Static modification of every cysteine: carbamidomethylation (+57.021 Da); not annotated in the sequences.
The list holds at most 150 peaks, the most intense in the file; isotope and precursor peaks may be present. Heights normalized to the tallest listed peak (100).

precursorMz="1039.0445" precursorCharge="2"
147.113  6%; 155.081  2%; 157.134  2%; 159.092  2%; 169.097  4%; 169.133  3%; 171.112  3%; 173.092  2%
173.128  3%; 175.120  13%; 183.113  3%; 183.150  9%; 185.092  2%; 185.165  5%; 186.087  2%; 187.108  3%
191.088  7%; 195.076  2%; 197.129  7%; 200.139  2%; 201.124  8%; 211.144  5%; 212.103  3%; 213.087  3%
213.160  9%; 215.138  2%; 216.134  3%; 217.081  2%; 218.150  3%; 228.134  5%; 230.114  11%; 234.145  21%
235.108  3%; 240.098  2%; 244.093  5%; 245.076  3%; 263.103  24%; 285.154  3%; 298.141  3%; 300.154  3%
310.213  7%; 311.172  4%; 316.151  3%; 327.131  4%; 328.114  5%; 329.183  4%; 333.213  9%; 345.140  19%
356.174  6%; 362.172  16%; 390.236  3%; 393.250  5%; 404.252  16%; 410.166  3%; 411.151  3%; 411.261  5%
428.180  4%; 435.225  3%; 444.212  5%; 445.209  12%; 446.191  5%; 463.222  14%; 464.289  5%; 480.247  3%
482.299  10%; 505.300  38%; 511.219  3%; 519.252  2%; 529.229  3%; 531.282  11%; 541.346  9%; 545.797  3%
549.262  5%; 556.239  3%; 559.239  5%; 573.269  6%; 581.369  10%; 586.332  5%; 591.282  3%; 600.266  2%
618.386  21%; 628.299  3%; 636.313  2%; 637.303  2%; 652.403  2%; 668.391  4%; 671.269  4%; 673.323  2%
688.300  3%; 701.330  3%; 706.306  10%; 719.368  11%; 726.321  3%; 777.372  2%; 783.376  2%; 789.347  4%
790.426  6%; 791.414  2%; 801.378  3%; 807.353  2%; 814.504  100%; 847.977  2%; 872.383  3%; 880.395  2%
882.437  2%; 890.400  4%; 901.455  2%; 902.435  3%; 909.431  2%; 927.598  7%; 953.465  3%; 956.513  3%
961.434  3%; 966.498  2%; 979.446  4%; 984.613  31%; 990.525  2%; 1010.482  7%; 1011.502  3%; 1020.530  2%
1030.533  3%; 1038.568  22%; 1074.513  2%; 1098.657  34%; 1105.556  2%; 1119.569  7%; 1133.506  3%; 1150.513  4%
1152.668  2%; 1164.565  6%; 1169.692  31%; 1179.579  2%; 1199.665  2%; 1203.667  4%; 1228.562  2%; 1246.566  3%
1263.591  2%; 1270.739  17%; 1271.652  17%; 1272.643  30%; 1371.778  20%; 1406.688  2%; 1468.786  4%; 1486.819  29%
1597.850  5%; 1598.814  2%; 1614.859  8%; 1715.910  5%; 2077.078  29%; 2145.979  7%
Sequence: FDVTQDTTANGLPVITAVSK - 0.99
Theoretical neutral mass: 2076.0739 Da; Bonds covered: 17 of 19; Species: Streptomyces rimosus; Observed mass: 2076.074 Da; Residues the ladder does not order: F1-D2, P13-V14
Peak annotations: {"147.113": "y1", "155.081": "internal-TA-H2O", "169.097": "internal-VS-H2O", "169.133": "internal-PV-CO", "171.112": "internal-GL", "173.092": "internal-TA", "173.128": "internal-VT-CO", "183.113": "internal-VT-H2O", "183.150": "internal-LP-CO", "185.165": "internal-VI-CO", "186.087": "internal-AN", "187.108": "internal-VS", "197.129": "internal-PV", "201.124": "internal-VT", "211.144": "internal-LP", "212.103": "internal-TQ-H2O", "213.160": "internal-VI", "215.138": "internal-IT", "216.134": "y2-H2O", "217.081": "internal-DT", "230.114": "internal-TQ", "234.145": "y2", "235.108": "a2", "244.093": "internal-QD", "263.103": "b2", "285.154": "internal-NGL", "298.141": "internal-DVT-H2O", "310.213": "internal-LPV", "311.172": "internal-VTQ-H2O", "316.151": "internal-DVT", "327.131": "internal-TQD-H2O", "329.183": "internal-VTQ", "333.213": "y3", "345.140": "internal-TQD", "362.172": "b3", "404.252": "y4", "411.261": "internal-PVIT", "435.225": "a4", "444.212": "internal-DVTQ", "445.209": "b4-H2O", "446.191": "internal-TQDT", "463.222": "b4", "482.299": "internal-PVITA", "505.300": "y5", "573.269": "b5-H2O", "581.369": "internal-PVITAV", "591.282": "b5", "618.386": "y6", "688.300": "b6-H2O", "706.306": "b6", "789.347": "b7-H2O", "807.353": "b7", "814.504": "y8", "890.400": "b8-H2O", "927.598": "y9", "956.513": "y19-H2O^2", "961.434": "b9-H2O", "979.446": "b9", "984.613": "y10", "1030.533": "p-NH3^2", "1098.657": "y11", "1150.513": "b11", "1152.668": "y12-NH3", "1169.692": "y12", "1246.566": "b12-NH3", "1263.591": "b12", "1270.739": "y13", "1371.778": "y14", "1468.786": "y15-H2O", "1486.819": "y15", "1597.850": "y16-NH3", "1614.859": "y16", "1715.910": "y17", "2077.078": "p"}

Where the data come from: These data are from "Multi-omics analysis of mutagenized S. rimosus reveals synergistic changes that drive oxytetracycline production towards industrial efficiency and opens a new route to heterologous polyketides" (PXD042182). The sample is from Streptomyces rimosus subsp. rimosus. The sample: material: cells. The digestion used trypsin. MS used: Q Exactive HF. Charge deconvolution was applied to those fragments whose charge was readable.